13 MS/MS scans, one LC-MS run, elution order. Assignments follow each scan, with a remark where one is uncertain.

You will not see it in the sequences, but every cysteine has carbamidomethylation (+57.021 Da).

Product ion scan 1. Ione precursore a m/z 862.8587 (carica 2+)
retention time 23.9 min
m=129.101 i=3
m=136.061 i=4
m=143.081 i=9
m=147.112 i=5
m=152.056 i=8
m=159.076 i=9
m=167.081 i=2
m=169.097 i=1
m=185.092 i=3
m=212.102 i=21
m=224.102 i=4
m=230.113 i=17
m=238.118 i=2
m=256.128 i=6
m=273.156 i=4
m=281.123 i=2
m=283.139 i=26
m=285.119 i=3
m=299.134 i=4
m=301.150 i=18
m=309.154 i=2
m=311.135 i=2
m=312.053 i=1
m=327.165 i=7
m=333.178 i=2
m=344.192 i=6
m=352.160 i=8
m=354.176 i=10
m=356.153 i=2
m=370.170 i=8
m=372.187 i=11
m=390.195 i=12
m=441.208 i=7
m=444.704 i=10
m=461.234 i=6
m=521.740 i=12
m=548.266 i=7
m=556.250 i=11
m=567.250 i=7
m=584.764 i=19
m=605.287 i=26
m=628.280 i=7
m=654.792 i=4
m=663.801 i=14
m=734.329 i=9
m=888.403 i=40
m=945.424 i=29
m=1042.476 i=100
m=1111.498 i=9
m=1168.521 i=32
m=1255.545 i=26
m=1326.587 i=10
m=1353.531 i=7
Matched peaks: y1-H2O at 129.101 | b2 at 143.081 | y1 at 147.112 | int. AS at 159.076 | b3-H2O at 212.102 | b3 at 230.113 | a4 at 273.156 | b4-H2O at 283.139 | b4 at 301.150 | int. PGPG at 309.154 | y3 at 333.178 | a5 at 344.192 | b5-H2O at 354.176 | b5 at 372.187 | y4 at 390.195 | b6-H2O at 441.208 | y10++ at 444.704 | y5 at 461.234 | y12++ at 521.740 | y6 at 548.266 | y13-H3PO4++ at 556.250 | y14-H3PO4++ at 584.764 | y7 at 605.287 | y15-H3PO4++ at 628.280 | y16-H3PO4++ at 663.801 | y8 at 734.329 | y10 at 888.403 | y11 at 945.424 | y12 at 1042.476 | y13-H3PO4 at 1111.498 | y14-H3PO4 at 1168.521 | y15-H3PO4 at 1255.545 | y16-H3PO4 at 1326.587 | y15 at 1353.531
Match: AASAASGS[Phospho]PGPGEGSAGGEK (99%)
Modifications: phosphorylation on S8; Mass error: -1.3 ppm; Species: Homo sapiens

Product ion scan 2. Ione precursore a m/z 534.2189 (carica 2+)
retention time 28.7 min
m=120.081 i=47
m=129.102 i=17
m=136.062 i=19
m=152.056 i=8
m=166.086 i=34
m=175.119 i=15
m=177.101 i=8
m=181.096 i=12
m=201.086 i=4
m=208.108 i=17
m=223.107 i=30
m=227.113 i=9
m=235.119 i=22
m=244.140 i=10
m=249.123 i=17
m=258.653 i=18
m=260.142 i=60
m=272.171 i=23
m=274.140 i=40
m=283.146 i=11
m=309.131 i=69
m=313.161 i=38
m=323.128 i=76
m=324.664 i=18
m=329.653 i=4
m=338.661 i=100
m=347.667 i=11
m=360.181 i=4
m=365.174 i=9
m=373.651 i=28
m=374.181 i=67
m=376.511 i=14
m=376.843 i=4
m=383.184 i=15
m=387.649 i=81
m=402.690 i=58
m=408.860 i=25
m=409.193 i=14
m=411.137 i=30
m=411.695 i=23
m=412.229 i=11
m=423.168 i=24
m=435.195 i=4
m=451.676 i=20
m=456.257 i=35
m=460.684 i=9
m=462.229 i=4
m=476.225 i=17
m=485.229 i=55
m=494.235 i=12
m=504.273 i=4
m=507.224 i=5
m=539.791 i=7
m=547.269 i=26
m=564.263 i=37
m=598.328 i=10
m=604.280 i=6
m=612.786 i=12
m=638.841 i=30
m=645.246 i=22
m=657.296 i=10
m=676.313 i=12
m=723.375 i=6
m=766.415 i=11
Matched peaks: imm. F at 120.081 | y1 at 166.086 | int. EA at 201.086 | y2 at 223.107 | b2-NH3 at 227.113 | int. PH at 235.119 | b2 at 244.140 | b5-H3PO4++ at 274.140 | b3-H3PO4 at 313.161 | b5++ at 323.128 | b6-H3PO4++ at 338.661 | b7-H3PO4++ at 374.181 | b6++ at 387.649 | b8-H3PO4++ at 402.690 | b3 at 411.137 | b7++ at 423.168 | int. PHEA at 435.195 | b8++ at 451.676 | prec-H3PO4++ at 485.229 | b5-H3PO4 at 547.269 | b5 at 645.246 | y6 at 657.296 | b6-H3PO4 at 676.313
Match: SRS[Phospho]PHEAGF (98%)
Modifications: phosphorylation on S3; Mass error: -0.1 ppm; Species: Homo sapiens

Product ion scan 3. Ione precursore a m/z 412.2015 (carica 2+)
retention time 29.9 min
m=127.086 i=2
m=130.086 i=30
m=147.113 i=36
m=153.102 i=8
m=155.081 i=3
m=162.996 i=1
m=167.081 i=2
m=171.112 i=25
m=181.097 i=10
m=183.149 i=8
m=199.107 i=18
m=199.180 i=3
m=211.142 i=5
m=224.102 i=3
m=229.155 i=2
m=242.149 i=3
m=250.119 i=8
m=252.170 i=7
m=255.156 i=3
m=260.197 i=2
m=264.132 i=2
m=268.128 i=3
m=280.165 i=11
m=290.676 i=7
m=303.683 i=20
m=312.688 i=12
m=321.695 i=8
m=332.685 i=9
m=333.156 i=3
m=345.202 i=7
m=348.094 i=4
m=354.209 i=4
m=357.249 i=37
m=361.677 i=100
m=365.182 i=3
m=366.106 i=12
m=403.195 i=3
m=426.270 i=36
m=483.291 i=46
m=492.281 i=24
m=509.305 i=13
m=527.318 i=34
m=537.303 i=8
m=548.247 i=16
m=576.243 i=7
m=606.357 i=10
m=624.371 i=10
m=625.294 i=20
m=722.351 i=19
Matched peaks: y1-NH3 at 130.086 | y1 at 147.113 | a2 at 171.112 | b2-H2O at 181.097 | int. PL-CO at 183.149 | b2 at 199.107 | int. PL at 211.142 | y2 at 260.197 | y6-H3PO4++ at 312.688 | int. PTS[Phospho]-H2O at 348.094 | y3 at 357.249 | y6++ at 361.677 | int. PTS[Phospho] at 366.106 | prec-H2O++ at 403.195 | y4-H3PO4 at 426.270 | y5-H3PO4 at 527.318 | int. PTS[Phospho]PL at 576.243 | y6-H3PO4 at 624.371 | y5 at 625.294 | y6 at 722.351
Match: TPTS[Phospho]PLK (85%) or TPT[Phospho]SPIK (10%)
Modifications: phosphorylation on S4; Mass error: -0.5 ppm

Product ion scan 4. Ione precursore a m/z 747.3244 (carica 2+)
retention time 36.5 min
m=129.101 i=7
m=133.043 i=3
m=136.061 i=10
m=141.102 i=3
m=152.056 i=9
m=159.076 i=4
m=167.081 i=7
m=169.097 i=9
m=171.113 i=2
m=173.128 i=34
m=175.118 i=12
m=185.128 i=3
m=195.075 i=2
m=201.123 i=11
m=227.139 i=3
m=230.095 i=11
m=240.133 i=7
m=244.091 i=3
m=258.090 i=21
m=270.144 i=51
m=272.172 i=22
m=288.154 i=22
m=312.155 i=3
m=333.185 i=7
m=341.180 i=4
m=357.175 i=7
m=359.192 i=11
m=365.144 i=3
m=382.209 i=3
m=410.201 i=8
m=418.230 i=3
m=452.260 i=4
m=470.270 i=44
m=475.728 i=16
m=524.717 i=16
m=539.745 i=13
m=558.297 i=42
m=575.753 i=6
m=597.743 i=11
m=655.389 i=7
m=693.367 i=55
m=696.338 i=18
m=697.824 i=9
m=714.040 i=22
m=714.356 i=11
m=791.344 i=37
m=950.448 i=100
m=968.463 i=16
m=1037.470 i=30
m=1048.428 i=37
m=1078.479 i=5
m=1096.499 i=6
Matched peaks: imm. C(cam) at 133.043 | int. AS at 159.076 | int. SL-CO at 173.128 | y1 at 175.118 | int. LA at 185.128 | int. SL at 201.123 | int. PC-CO at 230.095 | int. PC at 258.090 | b3-H2O at 270.144 | y2 at 272.172 | b3 at 288.154 | b4-H2O at 341.180 | b4 at 359.192 | y4-H2O at 452.260 | y4 at 470.270 | y9-H3PO4++ at 475.728 | y9++ at 524.717 | y7-H3PO4 at 693.367 | y7 at 791.344 | y9-H3PO4 at 950.448 | y9 at 1048.428
Match: SSLASPCPGS[Phospho]PTPR (95%)
Modifications: phosphorylation on S10; Mass error: -2.6 ppm; Species: Homo sapiens

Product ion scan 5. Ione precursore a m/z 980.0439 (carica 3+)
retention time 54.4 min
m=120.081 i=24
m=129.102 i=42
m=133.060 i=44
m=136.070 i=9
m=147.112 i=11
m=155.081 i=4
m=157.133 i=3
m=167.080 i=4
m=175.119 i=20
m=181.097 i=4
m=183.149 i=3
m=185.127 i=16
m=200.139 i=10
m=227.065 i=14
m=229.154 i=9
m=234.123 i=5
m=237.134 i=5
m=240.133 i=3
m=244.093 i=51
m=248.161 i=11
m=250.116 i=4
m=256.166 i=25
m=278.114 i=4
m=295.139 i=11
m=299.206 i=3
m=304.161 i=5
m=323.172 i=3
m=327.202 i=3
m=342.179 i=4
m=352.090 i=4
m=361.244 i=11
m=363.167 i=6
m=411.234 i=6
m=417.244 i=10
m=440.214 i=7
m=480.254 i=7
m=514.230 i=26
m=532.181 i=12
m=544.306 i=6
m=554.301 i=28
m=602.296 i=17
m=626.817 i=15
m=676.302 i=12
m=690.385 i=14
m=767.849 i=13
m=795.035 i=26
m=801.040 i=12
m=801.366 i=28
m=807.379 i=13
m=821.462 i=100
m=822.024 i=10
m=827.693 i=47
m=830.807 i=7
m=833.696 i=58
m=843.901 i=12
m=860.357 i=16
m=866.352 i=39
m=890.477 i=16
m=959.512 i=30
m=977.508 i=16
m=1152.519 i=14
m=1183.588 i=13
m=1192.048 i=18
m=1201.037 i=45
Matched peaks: imm. F at 120.081 | y1 at 175.119 | b2-NH3 at 227.065 | b2 at 244.093 | y2 at 304.161 | int. QPP at 323.172 | int. PPF at 342.179 | int. SS[Phospho]P at 352.090 | y7++ at 411.234 | y3 at 417.244 | int. PPFGD at 514.230 | y4 at 554.301 | y10++ at 602.296 | y7 at 821.462 | y15-H3PO4++ at 843.901 | y8-H3PO4 at 890.477 | y9-H3PO4 at 977.508
Match: DQPPFGDS[Phospho]DDS[Phospho]VEADKSS[Phospho]PGIHLER (85%)
Modifications: phosphorylation on S8, phosphorylation on S11 and phosphorylation on S18; Mass error: -1.5 ppm; Species: Homo sapiens

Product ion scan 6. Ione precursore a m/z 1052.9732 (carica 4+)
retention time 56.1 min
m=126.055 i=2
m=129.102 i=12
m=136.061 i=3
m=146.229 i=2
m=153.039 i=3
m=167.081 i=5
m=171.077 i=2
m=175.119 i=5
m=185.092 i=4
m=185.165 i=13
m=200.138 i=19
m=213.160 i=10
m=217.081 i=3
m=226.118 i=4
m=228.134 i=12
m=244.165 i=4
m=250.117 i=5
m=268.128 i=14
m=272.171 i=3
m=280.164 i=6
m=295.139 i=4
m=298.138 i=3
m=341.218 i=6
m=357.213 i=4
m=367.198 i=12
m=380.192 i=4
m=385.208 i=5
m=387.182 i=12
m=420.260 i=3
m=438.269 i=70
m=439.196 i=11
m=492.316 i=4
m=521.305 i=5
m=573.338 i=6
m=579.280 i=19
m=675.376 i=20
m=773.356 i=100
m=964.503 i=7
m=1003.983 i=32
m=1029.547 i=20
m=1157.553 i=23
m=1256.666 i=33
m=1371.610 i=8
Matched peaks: y1-H2O at 129.102 | int. PS-H2O at 167.081 | int. PS at 185.092 | a2 at 185.165 | b2 at 213.160 | int. SE at 217.081 | int. PQ at 226.118 | y2 at 244.165 | int. AEP at 298.138 | y3 at 341.218 | int. PGPQ at 380.192 | int. PSIS at 385.208 | y7++ at 387.182 | y4-H2O at 420.260 | y4 at 438.269 | b5-H2O at 492.316 | y5-H3PO4 at 521.305 | y11++ at 579.280 | y7-H3PO4 at 675.376 | y7 at 773.356 | y11 at 1157.553
Match: VLPSISLS[Phospho]PGPQPPKS[Phospho]PGPHSEEEDEAEPSTVPGT[Phospho]PPPK (20%) or VLPS[Phospho]ISLS[Phospho]PGPQPPKSPGPHSEEEDEAEPSTVPGT[Phospho]PPPK (10%) or VLPS[Phospho]ISLSPGPQPPKS[Phospho]PGPHSEEEDEAEPSTVPGT[Phospho]PPPK (10%)

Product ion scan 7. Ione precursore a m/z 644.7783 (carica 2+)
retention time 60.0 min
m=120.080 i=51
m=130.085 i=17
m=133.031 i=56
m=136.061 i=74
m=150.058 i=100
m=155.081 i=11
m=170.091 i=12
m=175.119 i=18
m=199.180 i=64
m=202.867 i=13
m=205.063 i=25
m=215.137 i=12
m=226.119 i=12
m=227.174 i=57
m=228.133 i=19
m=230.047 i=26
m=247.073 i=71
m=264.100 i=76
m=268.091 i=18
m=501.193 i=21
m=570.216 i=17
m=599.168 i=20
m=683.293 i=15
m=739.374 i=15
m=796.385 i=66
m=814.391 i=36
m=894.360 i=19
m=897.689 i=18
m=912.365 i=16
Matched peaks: y1 at 150.058 | a2 at 199.180 | b2 at 227.174 | int. LN at 228.133 | y2-NH3 at 247.073 | y2 at 264.100 | b8-H3PO4 at 814.391 | b8-H2O at 894.360 | b8 at 912.365
Match: ILSQS[Phospho]TDSLNM (50%) or ILSQST[Phospho]DSLNM (20%) or ILS[Phospho]QSTDSLNM (15%)
Species: Homo sapiens

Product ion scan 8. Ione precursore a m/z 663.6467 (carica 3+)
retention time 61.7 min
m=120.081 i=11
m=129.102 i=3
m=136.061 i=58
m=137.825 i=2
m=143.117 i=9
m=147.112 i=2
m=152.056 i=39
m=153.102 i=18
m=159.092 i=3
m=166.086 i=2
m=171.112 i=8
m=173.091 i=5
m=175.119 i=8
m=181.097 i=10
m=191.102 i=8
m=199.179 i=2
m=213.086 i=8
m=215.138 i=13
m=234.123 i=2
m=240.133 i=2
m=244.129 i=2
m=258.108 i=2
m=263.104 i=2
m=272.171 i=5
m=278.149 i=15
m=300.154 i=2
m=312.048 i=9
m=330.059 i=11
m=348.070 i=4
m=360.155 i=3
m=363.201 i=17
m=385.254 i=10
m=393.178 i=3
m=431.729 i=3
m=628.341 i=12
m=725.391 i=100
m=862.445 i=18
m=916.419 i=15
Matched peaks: imm. F at 120.081 | y1 at 175.119 | b2-H3PO4 at 181.097 | int. PD at 213.086 | int. DF at 263.104 | b3-H3PO4 at 278.149 | int. PDF at 360.155 | y7++ at 363.201 | y3 at 385.254 | b4-H3PO4 at 393.178 | y8++ at 431.729 | y6 at 628.341 | y7 at 725.391 | y8 at 862.445 | b9-H3PO4 at 916.419
Match: T[Phospho]PPDFFSAALHPGGEPLR (95%)
Modifications: phosphorylation on T1; Mass error: -0.5 ppm; Species: Homo sapiens

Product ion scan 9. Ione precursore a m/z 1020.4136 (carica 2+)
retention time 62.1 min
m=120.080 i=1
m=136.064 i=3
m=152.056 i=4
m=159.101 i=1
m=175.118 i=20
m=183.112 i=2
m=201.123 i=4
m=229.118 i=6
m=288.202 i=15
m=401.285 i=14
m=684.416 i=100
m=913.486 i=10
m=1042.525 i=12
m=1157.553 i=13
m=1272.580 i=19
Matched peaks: y1 at 175.118 | a2 at 201.123 | b2 at 229.118 | y2 at 288.202 | y3 at 401.285 | y5 at 684.416 | y7 at 913.486 | y8 at 1042.525 | y9 at 1157.553 | y10 at 1272.580
Match: LDES[Phospho]NEDDENDPWLIR (99%)
Modifications: phosphorylation on S4; Mass error: -1.5 ppm; Species: Homo sapiens

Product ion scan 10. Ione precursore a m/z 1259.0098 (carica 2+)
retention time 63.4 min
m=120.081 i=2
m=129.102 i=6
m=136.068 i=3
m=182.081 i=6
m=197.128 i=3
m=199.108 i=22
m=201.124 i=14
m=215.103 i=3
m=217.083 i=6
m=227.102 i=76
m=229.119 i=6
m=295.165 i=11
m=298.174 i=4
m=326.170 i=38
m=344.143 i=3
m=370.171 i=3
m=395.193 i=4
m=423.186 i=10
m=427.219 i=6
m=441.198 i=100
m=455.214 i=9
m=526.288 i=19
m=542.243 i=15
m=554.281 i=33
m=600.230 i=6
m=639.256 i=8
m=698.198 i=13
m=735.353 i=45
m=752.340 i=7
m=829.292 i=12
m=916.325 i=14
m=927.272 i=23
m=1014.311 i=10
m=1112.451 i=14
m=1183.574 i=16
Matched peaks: y1 at 182.081 | y2 at 295.165 | int. PEV at 326.170 | int. DID at 344.143 | b4-H3PO4 at 370.171 | int. IDTP at 427.219 | int. PEVD at 441.198 | int. PEVDL at 554.281 | b6-H3PO4 at 600.230 | b6 at 698.198 | y6 at 735.353 | b9-H3PO4 at 829.292 | b10-H3PO4 at 916.325 | b9 at 927.272 | b10 at 1014.311 | b12-H3PO4 at 1112.451
Match: KGS[Phospho]DDDGGDSPVQDIDTPEVDLY (90%)
Modifications: phosphorylation on S3; Mass error: -2.6 ppm; Species: Homo sapiens

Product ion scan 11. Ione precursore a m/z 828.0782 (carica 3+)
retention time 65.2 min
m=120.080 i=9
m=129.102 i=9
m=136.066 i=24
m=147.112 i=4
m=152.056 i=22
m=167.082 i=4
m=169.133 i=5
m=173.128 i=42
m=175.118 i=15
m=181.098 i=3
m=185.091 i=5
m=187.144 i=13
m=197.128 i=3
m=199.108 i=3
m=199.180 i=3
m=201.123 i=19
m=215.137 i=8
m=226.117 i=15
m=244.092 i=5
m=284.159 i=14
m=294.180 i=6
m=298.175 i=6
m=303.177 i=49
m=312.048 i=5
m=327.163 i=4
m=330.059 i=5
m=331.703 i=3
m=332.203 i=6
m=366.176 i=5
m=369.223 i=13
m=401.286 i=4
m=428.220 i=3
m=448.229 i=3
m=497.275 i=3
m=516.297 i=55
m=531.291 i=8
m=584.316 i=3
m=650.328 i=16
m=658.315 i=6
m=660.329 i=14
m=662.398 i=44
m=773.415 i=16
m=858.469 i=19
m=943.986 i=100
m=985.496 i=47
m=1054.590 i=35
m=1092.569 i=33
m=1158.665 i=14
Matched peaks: a2 at 173.128 | y1 at 175.118 | int. IT-CO at 187.144 | int. IT-H2O at 197.128 | b2 at 201.123 | int. IT at 215.137 | int. DQ at 244.092 | b3-H2O at 284.159 | y2 at 303.177 | y4 at 531.291 | y5 at 660.329 | y6 at 773.415 | y16++ at 943.986 | y17-H3PO4++ at 985.496 | y19-H3PO4++ at 1092.569
Match: SITIT[Phospho]PPDRYDSLGLLELDQR (85%)
Modifications: phosphorylation on T5; Mass error: -1.0 ppm; Species: Homo sapiens

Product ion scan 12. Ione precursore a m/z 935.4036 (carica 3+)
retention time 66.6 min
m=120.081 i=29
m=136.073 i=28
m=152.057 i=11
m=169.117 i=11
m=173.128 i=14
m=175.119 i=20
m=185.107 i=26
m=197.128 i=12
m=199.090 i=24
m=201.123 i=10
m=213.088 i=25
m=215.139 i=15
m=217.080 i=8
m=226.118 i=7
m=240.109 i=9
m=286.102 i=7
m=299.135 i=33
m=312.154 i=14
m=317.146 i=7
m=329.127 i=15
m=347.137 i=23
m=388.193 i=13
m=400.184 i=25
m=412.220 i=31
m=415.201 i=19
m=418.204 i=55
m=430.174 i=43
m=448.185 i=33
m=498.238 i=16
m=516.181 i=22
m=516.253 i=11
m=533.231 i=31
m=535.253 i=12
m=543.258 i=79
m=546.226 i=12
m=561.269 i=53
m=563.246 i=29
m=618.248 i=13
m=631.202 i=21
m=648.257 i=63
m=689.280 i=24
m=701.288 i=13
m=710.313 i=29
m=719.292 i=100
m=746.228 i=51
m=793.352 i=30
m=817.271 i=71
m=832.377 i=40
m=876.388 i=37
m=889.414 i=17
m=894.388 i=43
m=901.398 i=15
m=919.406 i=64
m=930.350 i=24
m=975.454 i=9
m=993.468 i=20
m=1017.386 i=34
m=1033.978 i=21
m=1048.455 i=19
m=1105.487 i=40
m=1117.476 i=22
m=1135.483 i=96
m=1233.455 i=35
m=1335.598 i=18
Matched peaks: imm. F at 120.081 | int. TV-CO at 173.128 | y1 at 175.119 | int. TL-H2O at 197.128 | int. TV at 201.123 | int. TL at 215.139 | int. SE at 217.080 | int. SQT-H2O at 299.135 | int. SQT at 317.146 | b3-H2O at 329.127 | b3 at 347.137 | int. PTSN at 400.184 | y4-H3PO4 at 418.204 | b4-H2O at 430.174 | b4 at 448.185 | y4 at 516.181 | y5-H3PO4 at 533.231 | b5-H2O at 543.258 | b5 at 561.269 | int. PTSNY at 563.246 | y5 at 631.202 | y6-H3PO4 at 648.257 | int. PTSNYF at 710.313 | y7-H3PO4 at 719.292 | y6 at 746.228 | y7 at 817.271 | y8-H3PO4 at 832.377 | y9-H3PO4 at 919.406 | y8 at 930.350 | y9 at 1017.386 | y10-H3PO4 at 1048.455 | b10-H2O at 1105.487 | y11-H3PO4 at 1135.483 | y11 at 1233.455 | y13-H3PO4 at 1335.598
Match: MSQTLPTSNYFTTVSESLADDSSS[Phospho]R (50%) or MSQTLPTSNYFTTVSESLADDSS[Phospho]SR (25%) or MSQTLPTSNYFTTVSESLADDS[Phospho]SSR (20%)
Species: Homo sapiens

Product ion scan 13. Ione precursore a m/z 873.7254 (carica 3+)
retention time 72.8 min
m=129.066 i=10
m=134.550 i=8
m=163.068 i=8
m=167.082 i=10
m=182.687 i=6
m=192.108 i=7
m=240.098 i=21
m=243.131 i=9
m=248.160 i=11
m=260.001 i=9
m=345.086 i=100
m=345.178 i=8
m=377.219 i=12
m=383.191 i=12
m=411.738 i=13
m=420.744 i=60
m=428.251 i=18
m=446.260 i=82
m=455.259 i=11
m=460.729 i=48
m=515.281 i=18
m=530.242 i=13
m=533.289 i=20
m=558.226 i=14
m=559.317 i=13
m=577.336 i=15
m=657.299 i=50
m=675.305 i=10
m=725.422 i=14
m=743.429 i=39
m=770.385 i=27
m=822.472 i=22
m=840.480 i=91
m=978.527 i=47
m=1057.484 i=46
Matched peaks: int. LE at 243.131 | y2 at 248.160 | y8-H2O++ at 411.738 | y8++ at 420.744 | y4-H2O at 428.251 | y4 at 446.260 | y9-H3PO4++ at 455.259 | y5-H2O at 515.281 | y5 at 533.289 | b5-H3PO4 at 558.226 | b6-H3PO4 at 657.299 | y7-H2O at 725.422 | y7 at 743.429 | b7-H3PO4 at 770.385 | y8-H2O at 822.472 | y8 at 840.480
Match: T[Phospho]PS[Phospho]PLVLEGTIEQSS[Phospho]PPLSPTTK (50%) or T[Phospho]PS[Phospho]PLVLEGTIEQS[Phospho]SPPLSPTTK (15%) or TPS[Phospho]PLVLEGTIEQS[Phospho]S[Phospho]PPLSPTTK (10%)

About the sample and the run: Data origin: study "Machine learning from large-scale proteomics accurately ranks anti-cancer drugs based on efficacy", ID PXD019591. Taxonomy: Homo sapiens. Experimental condition: material: cancer cell line. Cleavage enzyme: trypsin. Which instrument? Q Exactive Plus.